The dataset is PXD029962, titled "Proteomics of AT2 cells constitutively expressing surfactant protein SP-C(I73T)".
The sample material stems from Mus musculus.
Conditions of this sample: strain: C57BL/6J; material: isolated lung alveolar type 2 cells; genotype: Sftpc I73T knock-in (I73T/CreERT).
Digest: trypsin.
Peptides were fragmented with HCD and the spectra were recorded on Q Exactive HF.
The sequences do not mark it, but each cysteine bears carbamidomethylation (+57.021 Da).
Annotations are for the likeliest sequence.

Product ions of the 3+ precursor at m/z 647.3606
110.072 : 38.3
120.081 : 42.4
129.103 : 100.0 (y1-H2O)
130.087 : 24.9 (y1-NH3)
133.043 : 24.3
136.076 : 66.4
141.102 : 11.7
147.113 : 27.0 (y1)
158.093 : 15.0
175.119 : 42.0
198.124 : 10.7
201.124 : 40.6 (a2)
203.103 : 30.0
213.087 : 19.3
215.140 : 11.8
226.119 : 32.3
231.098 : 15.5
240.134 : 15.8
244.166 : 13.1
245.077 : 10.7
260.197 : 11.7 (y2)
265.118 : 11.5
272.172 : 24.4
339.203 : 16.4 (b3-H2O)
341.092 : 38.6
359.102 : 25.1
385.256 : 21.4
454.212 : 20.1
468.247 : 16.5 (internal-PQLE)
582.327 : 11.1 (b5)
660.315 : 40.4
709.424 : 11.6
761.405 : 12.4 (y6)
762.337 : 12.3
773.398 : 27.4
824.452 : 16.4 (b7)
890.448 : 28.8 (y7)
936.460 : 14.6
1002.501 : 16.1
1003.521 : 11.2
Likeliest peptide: DIKPQLELIEDEEKLK (prob. 90%)
PTMs: none
Molecular formula: C86H146N20O30
Monoisotopic mass: 1939.0514 Da
Precursor error: +4.4 ppm
Share of listed intensity explained: 31%
Cleavages seen: 6 of 15
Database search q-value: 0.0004
Stretches of unproven order: D1-Q5, L6-E7, D11-K14